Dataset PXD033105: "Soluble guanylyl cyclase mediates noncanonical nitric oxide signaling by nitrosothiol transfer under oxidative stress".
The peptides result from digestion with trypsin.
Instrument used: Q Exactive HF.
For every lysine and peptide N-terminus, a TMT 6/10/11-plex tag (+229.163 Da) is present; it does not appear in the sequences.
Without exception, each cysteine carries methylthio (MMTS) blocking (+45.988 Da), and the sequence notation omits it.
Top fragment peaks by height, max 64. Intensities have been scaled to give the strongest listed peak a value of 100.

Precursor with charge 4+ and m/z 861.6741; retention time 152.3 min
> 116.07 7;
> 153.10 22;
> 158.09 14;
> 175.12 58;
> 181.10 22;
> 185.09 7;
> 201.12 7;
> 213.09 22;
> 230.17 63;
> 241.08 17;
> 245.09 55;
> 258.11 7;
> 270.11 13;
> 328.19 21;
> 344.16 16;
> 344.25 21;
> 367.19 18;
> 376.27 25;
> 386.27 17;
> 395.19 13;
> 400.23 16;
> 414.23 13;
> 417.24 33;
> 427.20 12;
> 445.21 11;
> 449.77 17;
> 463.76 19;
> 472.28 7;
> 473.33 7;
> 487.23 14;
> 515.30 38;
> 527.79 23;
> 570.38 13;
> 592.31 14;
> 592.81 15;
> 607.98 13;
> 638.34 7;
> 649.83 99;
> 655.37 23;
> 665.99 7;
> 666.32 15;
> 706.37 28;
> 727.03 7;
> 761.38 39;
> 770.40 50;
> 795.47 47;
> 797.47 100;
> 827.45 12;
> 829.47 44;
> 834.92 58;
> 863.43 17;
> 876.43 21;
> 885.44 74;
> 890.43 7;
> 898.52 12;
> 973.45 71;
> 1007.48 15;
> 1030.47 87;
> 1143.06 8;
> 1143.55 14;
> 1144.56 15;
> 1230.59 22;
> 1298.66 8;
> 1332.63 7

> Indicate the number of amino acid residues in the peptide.
Peptide length = 29 residues.

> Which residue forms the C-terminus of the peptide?
R, arginine.

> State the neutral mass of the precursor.
3442.667 Da, where the mass equals 4 times (m/z − 1.00728).

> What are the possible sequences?
#1 RPGDTAVQEDLQETPM(+15.99)VTSLGPDTQDLER (near certain)

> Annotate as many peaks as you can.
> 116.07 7 ?;
> 153.10 22 ?;
> 158.09 14 y1-NH3;
> 175.12 58 y1;
> 181.10 22 ?;
> 185.09 7 int(PD-CO);
> 201.12 7 int(VT);
> 213.09 22 int(PD);
> 230.17 63 whole tag;
> 241.08 17 ?;
> 245.09 55 int(PM(+15.99));
> 258.11 7 int(QE);
> 270.11 13 int(PGD);
> 328.19 21 b4(2+);
> 344.16 16 int(PM(+15.99)V);
> 344.25 21 ?;
> 367.19 18 ?;
> 376.27 25 ?;
> 386.27 17 b1;
> 395.19 13 ?;
> 400.23 16 ?;
> 414.23 13 b6(2+);
> 417.24 33 y3;
> 427.20 12 ?;
> 445.21 11 int(TPM(+15.99)V);
> 449.77 17 ?;
> 463.76 19 b7(2+);
> 472.28 7 ?;
> 473.33 7 ?;
> 487.23 14 y8(2+);
> 515.30 38 ?;
> 527.79 23 b8(2+);
> 570.38 13 ?;
> 592.31 14 b9(2+);
> 592.81 15 b9(2+)+i;
> 607.98 13 ?;
> 638.34 7 b4-NH3;
> 649.83 99 b10(2+);
> 655.37 23 b4;
> 665.99 7 ?;
> 666.32 15 y12(2+);
> 706.37 28 b11(2+);
> 727.03 7 ?;
> 761.38 39 y6;
> 770.40 50 b12(2+);
> 795.47 47 ?;
> 797.47 100 ?;
> 827.45 12 b6;
> 829.47 44 ?;
> 834.92 58 b13(2+);
> 863.43 17 ?;
> 876.43 21 b14-H2O(2+);
> 885.44 74 b14(2+);
> 890.43 7 ?;
> 898.52 12 ?;
> 973.45 71 y8;
> 1007.48 15 b16(2+);
> 1030.47 87 y9;
> 1143.06 8 ?;
> 1143.55 14 y10;
> 1144.56 15 y10+i;
> 1230.59 22 y11;
> 1298.66 8 ?;
> 1332.63 7 ?

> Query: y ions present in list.
y1, y3, y6, y8, y9, y10, y11 and y12.

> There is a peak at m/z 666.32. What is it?
The peak at m/z 666.32 is y12(2+): the last 12 residues (TSLGPDTQDLER), charge 2+.

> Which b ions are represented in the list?
b1, b4, b6, b7, b8, b9, b10, b11, b12, b13, b14 and b16.